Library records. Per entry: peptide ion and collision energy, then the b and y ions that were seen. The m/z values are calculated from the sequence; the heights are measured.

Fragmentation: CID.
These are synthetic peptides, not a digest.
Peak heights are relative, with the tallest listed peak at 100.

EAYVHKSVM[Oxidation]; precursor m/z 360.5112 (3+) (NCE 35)
166.053:7 "y1"
201.087:1 "b2"
265.122:1 "y2"
309.157:14 "y5^2"
352.154:1 "y3"
358.692:20 "y6^2"
364.690:1 "b6^2"
408.206:1 "b7^2"
440.223:100 "y7^2"
457.740:5 "b8^2"
475.742:5 "y8^2"
480.249:4 "y4"
600.278:1 "b5"
617.308:1 "y5"

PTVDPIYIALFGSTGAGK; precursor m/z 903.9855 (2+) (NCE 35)
275.171:1 "y3"
298.176:2 "b3"
332.193:4 "y4"
413.203:55 "b4"
419.227:1 "y9^2"
433.241:5 "y5"
510.256:4 "b5"
511.287:1 "y11^2"
520.273:8 "y6"
577.294:35 "y7"
623.340:8 "b6"
649.361:1 "y13^2"
697.888:6 "y14^2"
724.362:39 "y8"
755.401:1 "y15^2"
786.403:20 "b7"
837.446:28 "y9"
855.459:2 "y17^2"
908.484:4 "y10"
970.524:12 "b9"
1021.568:35 "y11"
1083.609:11 "b10"
1184.631:33 "y12"
1230.677:7 "b11"
1287.698:2 "b12"
1297.715:6 "y13"
1374.730:1 "b13"
1394.768:100 "y14"
1475.778:1 "b14"
1509.795:20 "y15"
1532.800:1 "b15"
1603.837:1 "b16"
1608.863:10 "y16"
1660.858:1 "b17"
1709.911:1 "y17"

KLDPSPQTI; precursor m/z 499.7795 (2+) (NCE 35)
233.150:37 "y2"
242.186:9 "b2"
271.153:1 "b5^2"
357.213:55 "b3"
361.208:2 "y3"
383.708:3 "b7^2"
434.232:100 "b8^2"
454.266:4 "b4"
458.261:39 "y4"
541.298:52 "b5"
545.293:4 "y5"
638.351:3 "b6"
642.346:50 "y6"
757.373:15 "y7"
766.409:70 "b7"
867.457:41 "b8"
870.457:1 "y8"

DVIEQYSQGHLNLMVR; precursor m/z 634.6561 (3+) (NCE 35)
203.118:1 "y3^2"
215.103:25 "b2"
274.187:1 "y2"
328.187:18 "b3"
373.223:2 "y6^2"
405.228:3 "y3"
441.753:2 "y7^2"
457.229:13 "b4"
470.263:22 "y8^2"
518.312:4 "y4"
534.293:9 "y9^2"
577.809:30 "y10^2"
585.288:10 "b5"
632.355:1 "y5"
635.807:1 "b11^2"
659.340:76 "y11^2"
692.828:2 "b12^2"
723.370:100 "y12^2"
745.439:3 "y6"
748.351:11 "b6"
749.370:7 "b13^2"
864.425:1 "b15^2"
882.498:1 "y7"
893.967:1 "y15^2"
939.519:1 "y8"
963.442:3 "b8"
1020.463:1 "b9"
1067.578:1 "y9"
1154.610:1 "y10"
1157.522:1 "b10"
1317.673:1 "y11"

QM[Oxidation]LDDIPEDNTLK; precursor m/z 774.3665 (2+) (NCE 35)
260.197:1 "y2"
276.101:1 "b2"
360.182:1 "y6^2"
361.245:1 "y3"
389.185:1 "b3"
465.251:1 "y8^2"
475.287:3 "y4"
504.212:1 "b4"
590.314:2 "y5"
619.239:3 "b5"
636.820:1 "y11^2"
710.337:3 "y12^2"
719.357:2 "y6"
732.323:10 "b6"
816.410:100 "y7"
829.376:1 "b7"
929.494:12 "y8"
958.419:1 "b8"
1044.521:5 "y9"
1073.446:1 "b9"
1159.548:5 "y10"
1187.489:1 "b10"
1272.632:6 "y11"
1288.536:1 "b11"
1401.620:1 "b12"
1419.667:1 "y12"

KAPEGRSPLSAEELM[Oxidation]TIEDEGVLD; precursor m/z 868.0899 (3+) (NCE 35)
247.129:1 "y2"
297.192:1 "b3"
320.182:1 "b6^2"
346.197:1 "y3"
363.698:1 "b7^2"
403.219:1 "y4"
412.225:1 "b8^2"
426.235:1 "b4"
468.767:1 "b9^2"
483.256:1 "b5"
512.283:1 "b10^2"
532.261:1 "y5"
547.801:1 "b11^2"
612.323:2 "b12^2"
639.357:1 "b6"
647.288:1 "y6"
676.844:2 "b13^2"
726.389:1 "b7"
733.386:5 "b14^2"
776.331:9 "y7"
806.904:7 "b15^2"
823.442:1 "b8"
857.427:2 "b16^2"
889.415:1 "y8"
913.969:17 "b17^2"
936.526:1 "b9"
978.491:7 "b18^2"
990.463:2 "y9"
1023.558:1 "b10"
1036.004:6 "b19^2"
1060.507:1 "y19^2"
1094.595:1 "b11"
1100.526:8 "b20^2"
1129.036:20 "b21^2"
1137.498:1 "y10"
1153.539:1 "y21^2"
1178.570:100 "b22^2"
1202.065:3 "y22^2"
1223.638:1 "b12"
1235.113:2 "b23^2"
1237.584:1 "y23^2"
1250.582:1 "y11"
1352.680:1 "b13"
1379.625:1 "y12"
1465.765:1 "b14"
1508.667:1 "y13"
1579.704:1 "y14"
1612.800:1 "b15"
1666.736:1 "y15"
1876.873:1 "y17"
1963.905:1 "y18"

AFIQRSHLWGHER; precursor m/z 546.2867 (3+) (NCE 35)
175.119:10 "y1"
219.113:9 "b2"
221.114:2 "y3^2"
304.162:4 "y2"
308.682:1 "b5^2"
332.197:4 "b3"
342.664:5 "y5^2"
352.198:1 "b6^2"
399.206:26 "y6^2"
420.727:42 "b7^2"
441.220:18 "y3"
460.255:6 "b4"
467.736:8 "y7^2"
477.269:47 "b8^2"
498.242:55 "y4"
511.252:16 "y8^2"
570.309:16 "b9^2"
589.302:9 "y9^2"
598.820:12 "b10^2"
616.357:6 "b5"
653.332:46 "y10^2"
667.349:5 "b11^2"
684.321:80 "y5"
703.389:10 "b6"
709.874:100 "y11^2"
731.871:17 "b12^2"
783.408:7 "y12^2"
797.405:43 "y6"
840.448:24 "b7"
934.464:4 "y7"
953.532:3 "b8"
1021.496:1 "y8"
1139.611:1 "b9"
1196.632:1 "b10"

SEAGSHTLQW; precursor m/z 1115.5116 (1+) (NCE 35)
333.156:1 "y2"
446.240:1 "y3"
547.287:2 "y4"
569.231:10 "b6"
670.279:22 "b7"
684.346:10 "y5"
771.378:3 "y6"
783.363:38 "b8"
828.400:6 "y7"
899.437:19 "y8"
911.422:100 "b9"
1028.480:1 "y9"

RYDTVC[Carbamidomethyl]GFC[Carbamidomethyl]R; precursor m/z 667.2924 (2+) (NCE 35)
318.161:7 "b5^2"
320.172:6 "b2"
335.150:2 "y2"
350.139:1 "y5^2"
398.176:1 "b6^2"
435.199:64 "b3"
450.197:1 "y7^2"
482.218:2 "y3"
507.710:2 "y8^2"
536.246:8 "b4"
539.240:13 "y4"
580.237:4 "b9^2"
589.242:4 "y9^2"
635.315:40 "b5"
699.270:7 "y5"
795.345:9 "b6"
798.339:10 "y6"
852.367:11 "b7"
899.386:100 "y7"
999.435:19 "b8"
1014.413:13 "y8"
1159.466:11 "b9"
1177.476:20 "y9"

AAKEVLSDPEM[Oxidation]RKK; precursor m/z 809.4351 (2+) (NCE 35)
271.176:4 "b3"
275.208:2 "y2"
400.219:21 "b4"
431.309:6 "y3"
456.245:5 "b9^2"
460.237:1 "y7^2"
499.287:26 "b5"
560.295:3 "y9^2"
578.344:52 "y4"
594.284:24 "b11^2"
609.829:3 "y10^2"
612.372:70 "b6"
672.335:24 "b12^2"
674.350:10 "y11^2"
699.404:20 "b7"
707.387:2 "y5"
736.382:100 "b13^2"
738.398:13 "y12^2"
804.440:11 "y6"
814.430:70 "b8"
911.483:1 "b9"
919.467:17 "y7"
1006.499:42 "y8"
1040.526:19 "b10"
1119.583:36 "y9"
1187.561:2 "b11"
1218.651:21 "y10"
1343.662:4 "b12"
1347.694:7 "y11"
1471.757:1 "b13"

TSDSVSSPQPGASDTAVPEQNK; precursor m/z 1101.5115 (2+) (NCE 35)
389.214:1 "y3"
490.214:1 "b5"
518.257:1 "y4"
577.246:1 "b6"
615.310:100 "y5"
657.320:1 "y13^2"
664.278:2 "b7"
714.378:8 "y6"
769.876:2 "y15^2"
785.415:3 "y7"
813.392:3 "y16^2"
856.908:6 "y17^2"
886.463:3 "y8"
889.390:19 "b9"
906.442:5 "y18^2"
949.958:2 "y19^2"
986.443:1 "b10"
1001.490:3 "y9"
1007.472:6 "y20^2"
1043.464:3 "b11"
1088.522:7 "y10"
1114.501:1 "b12"
1201.533:2 "b13"
1216.580:2 "y12"
1313.633:57 "y13"
1488.645:9 "b16"
1538.745:47 "y15"
1587.713:96 "b17"
1625.777:6 "y16"
1684.766:1 "b18"
1712.809:6 "y17"